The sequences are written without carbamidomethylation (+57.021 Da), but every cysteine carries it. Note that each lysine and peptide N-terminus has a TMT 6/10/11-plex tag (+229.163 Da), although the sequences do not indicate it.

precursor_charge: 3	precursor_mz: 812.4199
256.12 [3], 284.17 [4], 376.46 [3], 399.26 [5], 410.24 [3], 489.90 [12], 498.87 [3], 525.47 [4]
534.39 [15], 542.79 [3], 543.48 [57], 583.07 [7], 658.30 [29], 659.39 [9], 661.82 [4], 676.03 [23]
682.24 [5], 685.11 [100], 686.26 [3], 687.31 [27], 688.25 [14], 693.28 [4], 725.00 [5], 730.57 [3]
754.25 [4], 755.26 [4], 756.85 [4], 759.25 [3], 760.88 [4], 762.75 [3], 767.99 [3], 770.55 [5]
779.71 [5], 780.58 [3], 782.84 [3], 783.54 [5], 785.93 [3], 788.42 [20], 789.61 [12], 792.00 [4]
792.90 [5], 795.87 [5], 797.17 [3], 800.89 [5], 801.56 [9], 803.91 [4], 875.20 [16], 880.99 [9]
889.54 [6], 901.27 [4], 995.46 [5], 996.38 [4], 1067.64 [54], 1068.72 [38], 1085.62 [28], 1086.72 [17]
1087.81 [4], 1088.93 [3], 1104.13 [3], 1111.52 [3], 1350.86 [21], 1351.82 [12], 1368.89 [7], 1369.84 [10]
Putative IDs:
1. EAIDPPSGAPWPSLTPEQTGR (prob. 99%)
Calculated monoisotopic mass: 2434.2331 Da; Precursor mass error: +1.9 ppm; Share of listed intensity explained: 74%; Taxon: Paratrimastix pyriformis
Ion assignments: 525.47 b3-H2O; 534.39 y10-H2O^2 or b9^2; 543.48 b3 or y10^2; 583.07 b10^2; 658.30 b4; 659.39 b4+i; 676.03 b11^2 or y12-H2O^2; 685.11 y12^2; 687.31 y6; 688.25 y6+i; 767.99 b13^2; 788.42 y7; 789.61 y7+i; 875.20 b15^2; 889.54 y17^2; 1067.64 b9; 1068.72 b9+i; 1085.62 y10; 1086.72 y10+i; 1350.86 b11; 1351.82 b11+i; 1368.89 y12

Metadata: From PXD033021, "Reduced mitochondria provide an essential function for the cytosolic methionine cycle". Biological source: Paratrimastix pyriformis. The sample: material: cells; tmt channels: differential centrifugation subcellular fractions (LOPIT). The proteins had been digested by trypsin. Mass spectrometer: Orbitrap Fusion. Fragmentation method: CID. MS2 resolution: low (0.5 m/z tolerance).